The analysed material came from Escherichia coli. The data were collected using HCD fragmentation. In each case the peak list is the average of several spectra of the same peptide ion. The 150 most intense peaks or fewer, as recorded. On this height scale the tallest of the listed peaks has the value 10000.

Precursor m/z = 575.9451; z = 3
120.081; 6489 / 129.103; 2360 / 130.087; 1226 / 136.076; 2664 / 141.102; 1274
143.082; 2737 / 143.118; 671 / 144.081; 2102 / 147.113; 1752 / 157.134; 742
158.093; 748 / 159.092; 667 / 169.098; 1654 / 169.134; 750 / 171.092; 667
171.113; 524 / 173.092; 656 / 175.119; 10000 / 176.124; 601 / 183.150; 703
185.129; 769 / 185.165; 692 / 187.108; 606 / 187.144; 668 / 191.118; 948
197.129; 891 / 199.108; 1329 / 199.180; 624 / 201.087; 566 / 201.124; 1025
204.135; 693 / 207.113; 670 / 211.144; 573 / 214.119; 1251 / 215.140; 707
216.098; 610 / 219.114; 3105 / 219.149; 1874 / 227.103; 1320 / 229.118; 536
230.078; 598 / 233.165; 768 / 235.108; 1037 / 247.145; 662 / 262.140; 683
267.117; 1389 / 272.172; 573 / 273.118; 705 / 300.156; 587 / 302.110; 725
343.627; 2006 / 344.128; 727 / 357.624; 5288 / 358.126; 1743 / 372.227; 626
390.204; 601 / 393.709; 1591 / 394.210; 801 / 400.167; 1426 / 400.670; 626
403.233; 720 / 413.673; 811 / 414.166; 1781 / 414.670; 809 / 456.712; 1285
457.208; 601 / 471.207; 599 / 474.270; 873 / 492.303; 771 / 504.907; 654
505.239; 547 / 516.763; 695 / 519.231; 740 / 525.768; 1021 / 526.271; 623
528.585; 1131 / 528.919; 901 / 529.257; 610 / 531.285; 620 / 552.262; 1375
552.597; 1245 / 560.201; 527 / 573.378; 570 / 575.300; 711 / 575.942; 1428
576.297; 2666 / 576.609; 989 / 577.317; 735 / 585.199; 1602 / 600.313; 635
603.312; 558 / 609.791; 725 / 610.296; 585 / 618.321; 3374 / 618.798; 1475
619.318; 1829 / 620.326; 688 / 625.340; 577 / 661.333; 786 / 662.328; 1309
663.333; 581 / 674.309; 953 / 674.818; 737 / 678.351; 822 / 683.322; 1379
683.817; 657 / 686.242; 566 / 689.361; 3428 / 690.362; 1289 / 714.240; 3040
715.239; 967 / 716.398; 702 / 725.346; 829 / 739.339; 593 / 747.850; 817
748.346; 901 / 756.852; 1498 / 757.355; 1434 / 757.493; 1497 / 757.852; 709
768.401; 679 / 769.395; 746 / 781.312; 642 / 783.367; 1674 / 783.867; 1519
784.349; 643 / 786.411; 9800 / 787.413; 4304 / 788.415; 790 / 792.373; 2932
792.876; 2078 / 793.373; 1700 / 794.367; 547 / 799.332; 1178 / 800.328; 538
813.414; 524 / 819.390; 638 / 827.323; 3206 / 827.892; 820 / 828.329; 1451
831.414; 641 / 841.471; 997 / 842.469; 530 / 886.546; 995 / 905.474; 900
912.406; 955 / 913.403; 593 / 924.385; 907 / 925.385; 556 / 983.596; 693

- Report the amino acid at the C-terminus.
  Arginine, i.e. R.

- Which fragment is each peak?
  175.119 -> y1 +R, 403.233 -> y3 +ID, 531.285 -> y4 +Q, 618.321 -> y5 +S, 689.361 -> y6 +A, 786.411 -> y7 +P, 393.709 -> y7²⁺, 683.322 -> y12²⁺, 756.852 -> y13²⁺ +F, 504.907 -> y13³⁺, 792.373 -> y14²⁺ +A, 528.585 -> y14³⁺, 827.892 -> y15²⁺ +A, 552.262 -> y15³⁺, 143.082 -> b2 +AA, 214.119 -> b3 +A, 585.199 -> b6 +FE(k)G, 714.240 -> b7 +E, 827.323 -> b8 +L, 158.093 -> y1-NH3, 273.118 -> y2-NH3, 600.313 -> y5-H2O, 768.401 -> y7-H2O, 769.395 -> y7-NH3, 674.309 -> y12-H2O²⁺, 747.850 -> y13-H2O²⁺, 748.346 -> y13-NH3²⁺, 783.367 -> y14-H2O²⁺, 819.390 -> y15-NH3²⁺, 799.332 -> a8, 575.942 -> parent³⁺, 141.102 -> internal PA-CO, 169.098 -> internal PA, 183.150 -> internal IP-CO, 191.118 -> internal AF-CO, 201.124 -> internal ID-CO, 211.144 -> internal IP, 216.098 -> internal SQ, 219.114 -> internal AF, 229.118 -> internal ID, 300.156 -> internal GEL, 120.081 -> Imm-F, 176.124 -> y1 M+1, 394.210 -> y7²⁺ M+1, 505.239 -> y13³⁺ M+1, 528.919 -> y14³⁺ M+1, 529.257 -> y14³⁺ M+2, 552.597 -> y15³⁺ M+1, 619.318 -> y5 M+1, 620.326 -> y5 M+2, 674.818 -> y12-H2O²⁺ M+1, 683.817 -> y12²⁺ M+1, 690.362 -> y6 M+1, 715.239 -> b7 M+1, 757.355 -> y13²⁺ M+1, 757.852 -> y13²⁺ M+2, 783.867 -> y14-H2O²⁺ M+1, 787.413 -> y7 M+1, 788.415 -> y7 M+2, 792.876 -> y14²⁺ M+1, 793.373 -> y14²⁺ M+2, 800.328 -> a8 M+1, 828.329 -> b8 M+1

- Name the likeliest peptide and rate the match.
  AAAFEGELIPASQIDR with a potassium ion in place of a proton (+37.956 Da) (unlocalised)
Estimated confidence: 99%
Not ruled out: none close